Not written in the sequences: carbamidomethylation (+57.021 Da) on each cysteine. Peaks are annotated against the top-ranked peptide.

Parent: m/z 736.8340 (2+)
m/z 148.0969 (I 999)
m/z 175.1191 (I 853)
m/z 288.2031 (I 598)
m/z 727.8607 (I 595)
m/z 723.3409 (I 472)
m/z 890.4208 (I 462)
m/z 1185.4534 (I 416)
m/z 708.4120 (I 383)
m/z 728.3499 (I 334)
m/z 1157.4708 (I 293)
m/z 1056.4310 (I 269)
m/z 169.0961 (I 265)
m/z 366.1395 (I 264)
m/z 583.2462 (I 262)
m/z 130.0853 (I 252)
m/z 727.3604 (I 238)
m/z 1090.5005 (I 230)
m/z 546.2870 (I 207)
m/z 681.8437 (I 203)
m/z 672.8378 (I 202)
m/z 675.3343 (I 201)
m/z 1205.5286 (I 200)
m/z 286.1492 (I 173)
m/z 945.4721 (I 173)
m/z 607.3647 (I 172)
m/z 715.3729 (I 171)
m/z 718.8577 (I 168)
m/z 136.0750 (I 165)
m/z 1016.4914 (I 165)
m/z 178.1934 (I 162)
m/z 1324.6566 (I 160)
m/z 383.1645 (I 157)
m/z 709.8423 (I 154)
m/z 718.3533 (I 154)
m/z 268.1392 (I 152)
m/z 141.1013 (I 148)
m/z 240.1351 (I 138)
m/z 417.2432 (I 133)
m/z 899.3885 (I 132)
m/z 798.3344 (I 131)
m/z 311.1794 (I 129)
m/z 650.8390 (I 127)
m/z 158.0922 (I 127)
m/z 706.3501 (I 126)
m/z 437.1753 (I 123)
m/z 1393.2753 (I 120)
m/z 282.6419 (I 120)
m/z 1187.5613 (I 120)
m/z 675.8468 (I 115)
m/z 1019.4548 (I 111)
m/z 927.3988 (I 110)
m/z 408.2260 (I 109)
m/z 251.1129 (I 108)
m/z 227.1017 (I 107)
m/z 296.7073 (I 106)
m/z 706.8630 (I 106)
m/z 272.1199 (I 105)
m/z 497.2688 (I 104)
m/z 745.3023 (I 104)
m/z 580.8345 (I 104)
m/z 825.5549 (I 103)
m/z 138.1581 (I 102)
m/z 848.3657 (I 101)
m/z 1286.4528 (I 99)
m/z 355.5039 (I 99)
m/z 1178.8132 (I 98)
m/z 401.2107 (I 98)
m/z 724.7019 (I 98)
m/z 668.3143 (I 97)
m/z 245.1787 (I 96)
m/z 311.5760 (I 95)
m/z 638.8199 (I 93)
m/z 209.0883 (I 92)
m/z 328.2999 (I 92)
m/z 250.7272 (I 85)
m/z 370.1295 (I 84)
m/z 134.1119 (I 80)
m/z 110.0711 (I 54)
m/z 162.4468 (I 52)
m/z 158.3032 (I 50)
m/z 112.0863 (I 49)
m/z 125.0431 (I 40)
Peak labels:
175.12 → y1
288.20 → y2
417.24 → y3
546.29 → y4
675.33 → y5
890.42 → y7
1019.45 → y8
1090.50 → y9
1205.53 → y10
268.14 → b2
383.16 → b3
583.25 → b5
798.33 → b7
927.40 → b8
1056.43 → b9
1185.45 → b10
158.09 → y1-NH3
251.11 → b2-NH3
366.14 → b3-NH3
437.18 → b4-NH3
899.39 → a8
1157.47 → a10
112.09 → R-NH3 immonium
Proposed peptide: (-17.03)-QRDAESQEEELR [99%]
Mods: cyclisation to pyroglutamate on the N-terminus
Elemental formula: C58H93N19O26
Calculated monoisotopic mass: 1471.6539 Da
Error: -0.3 ppm
Share of listed intensity explained: 37%
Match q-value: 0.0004
Species: Mus musculus
Measured neutral mass: 1471.653 Da
Order taken from the database: Q1-R2, S6-Q7

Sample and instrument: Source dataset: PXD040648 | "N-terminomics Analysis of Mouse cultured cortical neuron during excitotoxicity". The material is from Mus musculus. The sample: strain: C57BL/6; material: primary cortical neurons (embryonic, 7 days in vitro); medium: neurobasal medium with B27; extract: N-terminal peptide enrichment (TAILS); fraction: fraction 1. Protease used: trypsin. Setup: LTQ Orbitrap, HCD.